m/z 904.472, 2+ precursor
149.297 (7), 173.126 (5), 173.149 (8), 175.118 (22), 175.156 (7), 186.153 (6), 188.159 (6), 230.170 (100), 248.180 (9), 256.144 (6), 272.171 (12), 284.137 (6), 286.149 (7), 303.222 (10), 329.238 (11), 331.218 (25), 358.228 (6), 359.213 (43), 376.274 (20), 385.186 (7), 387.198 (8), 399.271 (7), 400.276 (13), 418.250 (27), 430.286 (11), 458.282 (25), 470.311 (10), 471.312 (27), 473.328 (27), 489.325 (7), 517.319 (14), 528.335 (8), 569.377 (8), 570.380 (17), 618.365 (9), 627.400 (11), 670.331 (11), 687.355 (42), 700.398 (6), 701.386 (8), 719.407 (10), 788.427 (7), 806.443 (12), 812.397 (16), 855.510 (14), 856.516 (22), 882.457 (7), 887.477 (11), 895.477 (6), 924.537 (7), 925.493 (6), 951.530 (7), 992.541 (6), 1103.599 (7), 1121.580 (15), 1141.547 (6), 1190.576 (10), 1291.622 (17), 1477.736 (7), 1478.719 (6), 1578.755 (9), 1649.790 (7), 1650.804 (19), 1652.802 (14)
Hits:
* [+229.1629]-TSVTTSVSEPWTQR (0.99)
Modified residues: a TMT 6/10/11-plex tag on the N-terminus; Chemical formula: C75[13C]4H127N20[15N]O27; Theoretical neutral mass: 1806.9315 Da; Share of listed intensity explained: 44%; Cleavages seen: 9 of 13; Organism: Mus musculus; Neutral mass: 1806.929 Da; Order taken from the database: V7-S8, P10-Q13
Peak identities: 175.12: y1, 230.17: intact tag, 286.15: y2-NH3, 303.22: a1, 331.22: b1, 385.19: int(PWT), 387.20: y3-NH3, 418.25: b2, 489.33: a3, 517.32: b3, 618.37: b4, 670.33: y5-NH3, 687.36: y5, 719.41: b5, 788.43: b6-H2O, 806.44: b6, 895.48: p-H2O 2+, 992.54: b8, 1121.58: b9, 1190.58: y10, 1291.62: y11, 1477.74: y13

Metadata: The study covers Homo sapiens and Mus musculus. Digestion protease: trypsin. Precursors were fragmented using HCD.